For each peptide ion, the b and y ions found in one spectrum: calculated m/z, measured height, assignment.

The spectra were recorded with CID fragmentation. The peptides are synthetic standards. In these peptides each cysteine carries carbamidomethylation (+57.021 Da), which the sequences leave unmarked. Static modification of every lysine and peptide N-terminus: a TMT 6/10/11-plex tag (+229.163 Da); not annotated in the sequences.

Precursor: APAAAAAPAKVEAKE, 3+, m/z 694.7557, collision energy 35
301.207[16] (b1)
469.297[2] (b3)
505.318[2] (y2)
540.334[5] (b4)
576.355[9] (y3)
581.366[4] (y6++)
611.371[7] (b5)
639.900[8] (b10++)
665.411[41] (y8++)
682.409[6] (b6)
700.929[5] (y9++)
705.398[5] (y4)
736.448[9] (y10++)
753.446[19] (b7)
771.966[6] (y11++)
789.474[4] (b13++)
804.466[9] (y5)
807.485[7] (y12++)
843.004[3] (y13++)
891.530[100] (y14++)
1161.724[1] (y6)
1232.761[1] (y7)
1329.814[9] (y8)
1400.851[2] (y9)

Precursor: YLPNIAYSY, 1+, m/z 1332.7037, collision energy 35
393.234[16] (b1)
506.318[60] (b2)
603.370[2] (b3)
717.413[35] (b4)
827.393[26] (y7)
830.497[71] (b5)
901.534[96] (b6)
940.477[16] (y8)
1064.598[100] (b7)
1151.630[63] (b8)

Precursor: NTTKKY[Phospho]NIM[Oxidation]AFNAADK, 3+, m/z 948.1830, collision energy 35
344.213[1] (b1)
376.276[24] (y1)
452.287[2] (b4++)
491.303[3] (y2)
546.308[2] (b3)
562.340[6] (y3)
630.916[3] (b5++)
633.377[5] (y4)
747.420[9] (y5)
752.431[4] (b6++)
809.452[8] (b7++)
865.994[15] (b8++)
894.488[100] (y6)
903.566[7] (b4)
939.512[14] (b9++)
965.525[6] (y7)
970.491[2] (y12++)
975.030[2] (b10++)
1048.565[15] (b11++)
1105.586[7] (b12++)
1112.561[4] (y8)
1141.105[7] (b13++)
1149.120[3] (y13++)
1176.623[4] (b14++)
1199.644[1] (y14++)
1225.645[10] (y9)
1234.137[32] (b15++)
1250.168[4] (y15++)
1260.824[1] (b5)
1339.688[1] (y10)

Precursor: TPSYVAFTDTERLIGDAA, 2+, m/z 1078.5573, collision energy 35
331.218[4] (b1)
515.303[1] (b3)
678.366[5] (b4)
715.410[4] (y7)
777.434[7] (b5)
799.407[4] (b12++)
848.472[6] (b6)
855.949[2] (b13++)
912.491[9] (b14++)
941.001[2] (b15++)
945.500[18] (y9)
995.540[5] (b7)
998.515[100] (b16++)
1034.033[3] (b17++)
1060.527[2] (y10)
1096.588[1] (b8)
1161.575[4] (y11)
1211.615[15] (b9)
1308.643[5] (y12)
1379.680[8] (y13)
1441.705[2] (b11)
1478.749[3] (y14)
1641.812[1] (y15)
1825.897[13] (y17)

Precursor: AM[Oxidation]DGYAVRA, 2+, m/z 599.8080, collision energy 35
301.207[3] (b1)
345.224[1] (y3)
416.262[1] (y4)
448.243[2] (b2)
555.284[23] (b8++)
563.270[54] (b3)
579.325[2] (y5)
620.291[3] (b4)
636.346[100] (y6)
751.373[4] (y7)
783.354[6] (b5)
854.392[8] (b6)
898.409[3] (y8)
953.460[5] (b7)

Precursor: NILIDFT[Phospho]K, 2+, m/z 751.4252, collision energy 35
344.213[13] (b1)
376.276[50] (y1)
457.297[22] (b2)
523.280[3] (y6++)
557.290[2] (y2)
570.381[25] (b3)
579.822[1] (y7++)
683.465[32] (b4)
704.358[52] (y3)
798.492[100] (b5)
819.385[13] (y4)
932.469[10] (y5)
945.561[10] (b6)
1045.553[11] (y6)
1126.575[2] (b7)
1158.637[4] (y7)